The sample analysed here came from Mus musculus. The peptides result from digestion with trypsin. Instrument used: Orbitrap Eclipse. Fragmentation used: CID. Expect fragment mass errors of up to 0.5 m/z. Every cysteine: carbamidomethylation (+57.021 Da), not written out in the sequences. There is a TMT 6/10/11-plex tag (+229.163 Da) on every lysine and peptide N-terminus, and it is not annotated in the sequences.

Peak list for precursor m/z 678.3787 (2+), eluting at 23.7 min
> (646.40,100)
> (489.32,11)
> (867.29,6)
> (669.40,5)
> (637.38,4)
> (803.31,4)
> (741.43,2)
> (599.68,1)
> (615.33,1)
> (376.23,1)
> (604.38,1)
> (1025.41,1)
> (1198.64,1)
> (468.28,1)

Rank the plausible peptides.
THM[Oxidation]HDLK - 0.99

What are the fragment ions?
376.23 -> y1; 468.28 -> b2; 489.32 -> y2; 604.38 -> y3; 615.33 -> b3; 669.40 -> parent-H2O++; 741.43 -> y4; 867.29 -> b5

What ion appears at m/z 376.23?
Peak at m/z 376.23, assigned y1: the last residue (K), charge 1+.

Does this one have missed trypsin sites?
Missed sites: 0.